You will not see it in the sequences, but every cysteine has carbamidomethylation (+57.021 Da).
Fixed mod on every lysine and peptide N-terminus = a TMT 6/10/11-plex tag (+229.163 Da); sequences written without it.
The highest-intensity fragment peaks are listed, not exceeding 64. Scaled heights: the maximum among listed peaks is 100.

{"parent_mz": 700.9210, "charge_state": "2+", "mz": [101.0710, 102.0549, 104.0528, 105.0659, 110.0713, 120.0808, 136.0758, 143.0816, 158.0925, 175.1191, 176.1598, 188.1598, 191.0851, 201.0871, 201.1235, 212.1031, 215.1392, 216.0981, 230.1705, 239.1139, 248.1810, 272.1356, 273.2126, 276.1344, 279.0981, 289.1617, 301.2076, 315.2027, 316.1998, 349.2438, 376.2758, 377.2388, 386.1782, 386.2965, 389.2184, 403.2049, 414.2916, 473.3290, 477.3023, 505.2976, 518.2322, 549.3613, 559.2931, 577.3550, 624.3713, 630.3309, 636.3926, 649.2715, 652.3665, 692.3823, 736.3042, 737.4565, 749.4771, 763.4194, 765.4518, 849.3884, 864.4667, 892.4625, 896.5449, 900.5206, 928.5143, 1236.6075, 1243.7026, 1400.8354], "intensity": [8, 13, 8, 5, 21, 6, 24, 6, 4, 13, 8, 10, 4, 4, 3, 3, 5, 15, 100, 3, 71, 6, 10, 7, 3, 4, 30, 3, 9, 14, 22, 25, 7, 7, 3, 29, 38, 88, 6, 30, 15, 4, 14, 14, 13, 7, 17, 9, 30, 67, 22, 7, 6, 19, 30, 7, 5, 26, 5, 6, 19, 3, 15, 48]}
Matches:
- FQFLYPK: 0.99
Matched intensity: 47%
Bond coverage: 6 of 6
Taxon: Homo sapiens
Neutral mass: 1399.827 Da
Peptide ends: one end was not made by the enzyme
Assigned peaks: [(101.07, "imm(Q)"), (120.08, "imm(F)"), (136.08, "imm(Y)"), (230.17, "whole tag"), (349.24, "a1"), (376.28, "y1"), (377.24, "b1"), (389.22, "int QFL"), (473.33, "y2"), (477.30, "a2"), (505.30, "b2"), (624.37, "a3"), (636.39, "y3"), (652.37, "b3"), (737.46, "a4"), (749.48, "y4"), (765.45, "b4"), (896.54, "y5"), (900.52, "a5"), (928.51, "b5"), (1400.84, "precursor")]

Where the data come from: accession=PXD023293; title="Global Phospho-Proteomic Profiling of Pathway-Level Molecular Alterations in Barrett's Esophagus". In terms of species, the sample is from Homo sapiens. Experimental condition: material: esophageal biopsy; multiplexed: Barrett's esophagus, paired adjacent normal and non-Barrett's control biopsies. The digesting enzyme was trypsin. The spectra were recorded on Q Exactive HF-X. Processing: isotope clusters collapsed and converted to charge 1; other peaks left as measured.